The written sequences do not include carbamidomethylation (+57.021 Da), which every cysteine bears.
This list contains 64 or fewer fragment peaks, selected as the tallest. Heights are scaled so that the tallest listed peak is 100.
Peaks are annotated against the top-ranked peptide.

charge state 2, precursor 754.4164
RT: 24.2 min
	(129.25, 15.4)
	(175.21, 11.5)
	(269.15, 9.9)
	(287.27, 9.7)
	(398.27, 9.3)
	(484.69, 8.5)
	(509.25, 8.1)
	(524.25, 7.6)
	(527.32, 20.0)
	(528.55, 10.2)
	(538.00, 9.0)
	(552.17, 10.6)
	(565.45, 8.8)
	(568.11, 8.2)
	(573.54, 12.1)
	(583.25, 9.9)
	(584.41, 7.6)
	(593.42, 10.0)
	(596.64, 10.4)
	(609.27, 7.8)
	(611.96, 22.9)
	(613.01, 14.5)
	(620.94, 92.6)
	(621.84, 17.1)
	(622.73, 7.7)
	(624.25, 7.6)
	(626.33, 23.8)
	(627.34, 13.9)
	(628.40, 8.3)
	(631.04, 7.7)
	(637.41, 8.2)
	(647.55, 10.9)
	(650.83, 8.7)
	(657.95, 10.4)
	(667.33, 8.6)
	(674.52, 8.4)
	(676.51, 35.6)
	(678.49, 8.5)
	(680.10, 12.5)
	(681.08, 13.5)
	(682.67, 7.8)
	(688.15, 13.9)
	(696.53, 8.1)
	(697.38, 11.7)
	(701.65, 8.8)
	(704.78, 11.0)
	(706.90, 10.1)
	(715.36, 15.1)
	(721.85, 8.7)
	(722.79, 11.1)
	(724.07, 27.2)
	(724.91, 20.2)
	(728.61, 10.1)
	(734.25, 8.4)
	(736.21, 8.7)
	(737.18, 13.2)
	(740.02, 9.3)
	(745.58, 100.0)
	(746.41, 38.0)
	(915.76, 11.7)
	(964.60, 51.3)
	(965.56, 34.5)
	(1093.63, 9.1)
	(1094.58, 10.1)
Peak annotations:
175.21 → y1
626.33 → y5
964.60 → y8
1093.63 → y9
287.27 → b3
609.27 → y5-NH3
269.15 → b3-H2O
398.27 → b4-NH3
527.32 → b5-NH3
624.25 → b6-NH3
745.58 → precursor-H2O^2+
965.56 → y8 M+1
ID: QSAKEPQLPPKER [90%]
Modified residues: none
Chemical formula: C65H110N20O21
Mass error: +1.9 ppm
Share of listed intensity explained: 29%
Cleavages seen: 5 of 12
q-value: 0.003

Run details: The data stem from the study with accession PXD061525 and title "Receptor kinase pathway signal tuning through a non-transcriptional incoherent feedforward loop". Source species: Arabidopsis thaliana. The sample: treatment: CLE45 peptide; material: seedlings; dose: 20 nM; time: 2 h treatment; extract: anti-GFP immunoprecipitate, MAKR5 gel band 60-100 kDa. Cleavage enzyme: trypsin. For these measurements the instrument was Orbitrap Fusion. Fragments were measured at unit resolution, so match them within 0.5 m/z.